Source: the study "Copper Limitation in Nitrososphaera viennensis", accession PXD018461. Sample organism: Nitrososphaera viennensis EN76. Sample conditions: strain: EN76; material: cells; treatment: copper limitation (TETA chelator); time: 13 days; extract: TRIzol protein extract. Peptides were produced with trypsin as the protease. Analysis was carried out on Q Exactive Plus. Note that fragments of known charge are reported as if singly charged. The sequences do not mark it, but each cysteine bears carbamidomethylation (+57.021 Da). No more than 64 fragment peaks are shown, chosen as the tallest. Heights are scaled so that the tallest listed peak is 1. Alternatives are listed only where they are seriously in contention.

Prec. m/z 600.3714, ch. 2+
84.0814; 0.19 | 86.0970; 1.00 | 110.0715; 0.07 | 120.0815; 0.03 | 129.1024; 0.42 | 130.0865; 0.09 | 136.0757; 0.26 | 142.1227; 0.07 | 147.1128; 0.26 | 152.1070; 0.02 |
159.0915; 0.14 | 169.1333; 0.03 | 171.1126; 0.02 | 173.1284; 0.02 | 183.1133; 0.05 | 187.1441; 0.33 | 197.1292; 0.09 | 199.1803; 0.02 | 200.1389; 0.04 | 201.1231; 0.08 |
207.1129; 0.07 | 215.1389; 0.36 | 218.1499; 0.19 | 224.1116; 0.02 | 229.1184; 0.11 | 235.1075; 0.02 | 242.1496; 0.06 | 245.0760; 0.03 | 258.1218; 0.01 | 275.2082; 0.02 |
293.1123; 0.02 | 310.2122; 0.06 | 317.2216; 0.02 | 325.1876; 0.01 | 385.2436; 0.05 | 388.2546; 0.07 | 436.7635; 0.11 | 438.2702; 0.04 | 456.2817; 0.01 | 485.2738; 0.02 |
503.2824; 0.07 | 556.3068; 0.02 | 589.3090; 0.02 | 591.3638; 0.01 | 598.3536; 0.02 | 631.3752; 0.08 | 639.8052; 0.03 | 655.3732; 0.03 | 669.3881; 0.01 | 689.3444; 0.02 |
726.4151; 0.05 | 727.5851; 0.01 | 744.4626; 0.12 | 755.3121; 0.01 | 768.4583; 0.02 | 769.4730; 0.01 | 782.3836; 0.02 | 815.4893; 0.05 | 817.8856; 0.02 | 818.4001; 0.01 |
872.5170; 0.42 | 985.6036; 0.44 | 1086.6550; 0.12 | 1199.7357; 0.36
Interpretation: LTIGALKDAVAK
Assignment confidence: confident
Modified residues: none | Formula: C54H98N14O16 | Error: -0.2 ppm | Share of listed intensity explained: 80% | Backbone bonds with an ion: 11 of 11 | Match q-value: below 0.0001 | Taxon: Nitrososphaera viennensis | Neutral mass: 1198.728 Da | Order not fixed by the main ion series: none
Ions assigned: 147.1128: y1 | 218.1499: y2 | 317.2216: y3 | 388.2546: y4 | 503.2824: y5 | 631.3752: y6 | 744.4626: y7 | 815.4893: y8 | 872.5170: y9 | 436.7635: y9^2+ | 985.6036: y10 | 1086.6550: y11 | 215.1389: b2 | 385.2436: b4 | 456.2817: b5 | 129.1024: y1-H2O | 130.0865: y1-NH3 | 200.1389: y2-H2O | 201.1231: y2-NH3 | 485.2738: y5-H2O | 197.1292: b2-H2O | 310.2122: b3-H2O | 438.2702: b5-H2O | 187.1441: a2 | 591.3638: precursor-H2O^2+ | 1199.7357: precursor | 171.1126: internal IG | 242.1496: internal IGA | 84.0814: imm. K-NH3 | 86.0970: imm. L/I